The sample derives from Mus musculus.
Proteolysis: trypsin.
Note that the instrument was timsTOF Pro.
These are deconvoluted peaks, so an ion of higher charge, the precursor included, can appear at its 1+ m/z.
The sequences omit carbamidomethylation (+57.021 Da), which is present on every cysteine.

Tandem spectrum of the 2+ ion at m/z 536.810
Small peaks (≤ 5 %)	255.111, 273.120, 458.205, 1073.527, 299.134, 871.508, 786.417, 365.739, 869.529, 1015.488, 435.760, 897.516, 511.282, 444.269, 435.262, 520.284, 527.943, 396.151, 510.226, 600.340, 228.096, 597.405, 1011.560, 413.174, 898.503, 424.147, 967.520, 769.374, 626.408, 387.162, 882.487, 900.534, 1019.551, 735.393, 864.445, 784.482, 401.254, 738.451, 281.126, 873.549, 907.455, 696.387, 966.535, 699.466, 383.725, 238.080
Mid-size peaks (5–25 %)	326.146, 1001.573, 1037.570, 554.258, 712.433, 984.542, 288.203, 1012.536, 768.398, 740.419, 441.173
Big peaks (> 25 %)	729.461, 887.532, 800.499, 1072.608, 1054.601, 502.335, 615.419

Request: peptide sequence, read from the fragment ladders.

Precursor record: m/z 536.810 | charge 2+ | neutral mass 1071.605 Da.

y ladder from the C-terminus, baseline water + proton = 19.018:
y2 288.203: +269.185 = maybe L/I + R; order not shown
y? 502.335: +214.132 = maybe L/I + T; order not shown
y? 615.419: +113.084 = L/I
y? 729.461: +114.042 = N
y? 800.499: +71.038 = A
y? 887.532: +87.033 = S
y? 1001.573: +114.041 = N
Delta mass, final y ion to intact peptide (MH+): 71.04 = A

b series | from N-terminus | start H+ (1.007):
b? 273.120: +272.113 = a gap, left open
b? 458.205: +185.085 = maybe A + N, or G + Q; order not shown
b? 898.503: +440.298 = a gap, left open
What remains between the final b ion and the whole peptide (MH+, less water)? 156.10 = R

Joining the ladders at b 898.503 and y 288.203: 113.09 = L/I

So far the sequence reads ANSANL(214.132 Da)LR, with masses in place of the unread parts. L = Leu or Ile.

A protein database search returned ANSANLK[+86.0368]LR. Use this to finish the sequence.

- K[+86.0368]: calculated 214.132, observed 214.132
Calculated mass 1071.604 Da; observed 1071.605 Da.

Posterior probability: 0.90
Matched peaks: 255.111: b3-H2O; 273.120: b3; 288.203: y2; 326.146: b4-H2O; 387.162: int(NSAN); 435.262: y7-H2O++; 435.760: y7-NH3++; 441.173: b5-NH3; 444.269: y7++; 458.205: b5; 502.335: y3; 554.258: b6-NH3; 597.405: y4-H2O; 615.419: y4; 712.433: y5-NH3; 729.461: y5; 800.499: y6; 869.529: y7-H2O; 887.532: y7; 898.503: b8; 984.542: y8-NH3; 1001.573: y8; 1072.608: precursor